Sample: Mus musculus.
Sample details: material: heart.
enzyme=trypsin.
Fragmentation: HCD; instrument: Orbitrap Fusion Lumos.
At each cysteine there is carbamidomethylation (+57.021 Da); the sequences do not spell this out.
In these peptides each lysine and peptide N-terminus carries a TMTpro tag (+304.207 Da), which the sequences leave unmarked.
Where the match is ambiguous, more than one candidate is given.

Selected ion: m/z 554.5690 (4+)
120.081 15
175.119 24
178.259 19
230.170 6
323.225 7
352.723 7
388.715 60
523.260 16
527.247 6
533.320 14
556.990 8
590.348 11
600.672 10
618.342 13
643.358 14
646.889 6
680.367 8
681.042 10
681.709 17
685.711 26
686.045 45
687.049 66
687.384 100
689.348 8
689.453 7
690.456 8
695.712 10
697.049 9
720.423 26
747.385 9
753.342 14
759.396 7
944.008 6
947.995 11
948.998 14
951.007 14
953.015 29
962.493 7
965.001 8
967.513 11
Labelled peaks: y1 = 175.119, y5 = 618.342, y6 = 747.385, y7++ = 590.348, y8++ = 646.889, y9++ = 720.423, b4++ = 388.715, b8+++ = 533.320, b9+++ = 556.990, b10+++ = 600.672, b11+++ = 643.358, b4-NH3 = 759.396, F immonium = 120.081
ID: AREDFIKEAMQIR
ID confidence: confident
Modifications: only the fixed ones
Formula: C85[13C]14H165N23[15N]4O27S
Mass error: +1.3 ppm
Bonds covered: 9 of 12
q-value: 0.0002
Species: Mus musculus
Residues the ladder does not order: A1-D4